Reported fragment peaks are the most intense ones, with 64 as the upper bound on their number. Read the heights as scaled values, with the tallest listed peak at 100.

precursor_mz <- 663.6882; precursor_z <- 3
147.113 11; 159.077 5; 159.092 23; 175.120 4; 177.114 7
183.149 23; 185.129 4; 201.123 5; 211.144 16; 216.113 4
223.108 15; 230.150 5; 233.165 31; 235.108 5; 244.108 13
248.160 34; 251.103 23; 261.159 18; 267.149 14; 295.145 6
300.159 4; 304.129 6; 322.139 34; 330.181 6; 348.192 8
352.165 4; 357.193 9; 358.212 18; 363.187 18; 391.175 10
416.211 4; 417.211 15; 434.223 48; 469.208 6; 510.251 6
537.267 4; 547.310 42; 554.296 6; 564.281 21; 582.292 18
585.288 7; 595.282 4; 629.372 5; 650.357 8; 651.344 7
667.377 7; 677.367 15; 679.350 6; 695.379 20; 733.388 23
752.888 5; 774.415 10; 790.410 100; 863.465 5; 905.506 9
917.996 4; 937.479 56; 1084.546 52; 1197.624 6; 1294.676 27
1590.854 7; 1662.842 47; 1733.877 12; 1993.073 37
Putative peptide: FLSYALPIFFGWLADTK (almost certain)
Calculated mass: 1988.0448 Da | Intensity explained: 80% | Bond coverage: 14 of 16 | Taxon: Sordaria macrospora
Peak identities:
147.113 → y1
159.092 → immonium W
183.149 → LP-CO internal
185.129 → AL internal
201.123 → LS internal
211.144 → LP internal
216.113 → GW-CO internal
223.108 → SY-CO internal
230.150 → y2-H2O
233.165 → a2
235.108 → YA internal
244.108 → GW internal
248.160 → y2
251.103 → SY internal
261.159 → b2
267.149 → FF-CO internal
295.145 → FF internal
304.129 → SYA-H2O internal
322.139 → SYA internal
330.181 → b3-H2O
348.192 → b3
352.165 → FFG internal
357.193 → GWL internal
358.212 → PIF internal
363.187 → y3
391.175 → FGW internal
416.211 → y4-H2O
434.223 → y4
547.310 → y5
554.296 → a5
564.281 → b5-H2O
582.292 → b5
667.377 → a6
677.367 → b6-H2O
695.379 → b6
733.388 → y6
774.415 → b7-H2O
790.410 → y7
905.506 → b8
937.479 → y8
1084.546 → y9
1197.624 → y10
1294.676 → y11

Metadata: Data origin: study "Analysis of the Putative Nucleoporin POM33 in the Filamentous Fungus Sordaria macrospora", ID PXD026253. Biological source: Sordaria macrospora. The study asks which proteins interact with the putative nucleoporin POM33 in Sordaria macrospora, and whether it anchors the STRIPAK complex. TagRFP-T pulldowns from a POM33-TagRFP-T complemented deletion strain were compared with a free TagRFP-T control strain, with three biological replicates in two independent experiments, followed by label-free quantification. Mycelium grown 3 d in liquid BMM; anti-TagRFP-T immunoprecipitation on Protein G Dynabeads; SDS-PAGE, lanes cut into 4 pieces, tryptic in-gel digestion, C18 StageTips; nanoLC C18 94 min gradient, Q Exactive HF, top10 HCD DDA; MaxQuant LFQ. Cleavage enzyme: trypsin. MS instrument: Q Exactive HF. Fragment m/z values are singly charged equivalents where a charge could be assigned, and as recorded otherwise.